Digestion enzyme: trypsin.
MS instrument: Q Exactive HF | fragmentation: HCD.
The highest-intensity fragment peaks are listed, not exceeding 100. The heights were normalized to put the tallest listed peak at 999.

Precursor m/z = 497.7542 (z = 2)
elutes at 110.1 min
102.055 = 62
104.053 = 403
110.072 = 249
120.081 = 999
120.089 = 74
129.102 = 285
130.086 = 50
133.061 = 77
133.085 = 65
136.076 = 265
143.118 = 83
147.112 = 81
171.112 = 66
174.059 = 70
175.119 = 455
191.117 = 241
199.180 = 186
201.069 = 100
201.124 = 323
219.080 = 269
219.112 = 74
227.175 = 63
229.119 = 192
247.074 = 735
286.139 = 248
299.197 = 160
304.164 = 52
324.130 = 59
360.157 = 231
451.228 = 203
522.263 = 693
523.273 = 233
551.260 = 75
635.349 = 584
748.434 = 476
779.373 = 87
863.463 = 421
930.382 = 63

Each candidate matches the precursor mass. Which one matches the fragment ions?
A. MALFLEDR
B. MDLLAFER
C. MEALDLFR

Candidate B, MDLLAFER. For the b and y ions, the match counts are 2 for A, 9 for B and 2 for C.

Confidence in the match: secure
Explained peaks: 102.055: immonium E, 104.053: immonium M, 120.081: immonium F, 175.119: y1, 191.117: internal-AF-CO, 199.180: internal-LL-CO, 201.124: internal-DL-CO, 219.080: a2, 219.112: internal-AF, 227.175: internal-LL, 229.119: internal-DL, 247.074: b2, 304.164: y2, 360.157: b3, 451.228: y3, 522.263: y4, 635.349: y5, 748.434: y6, 863.463: y7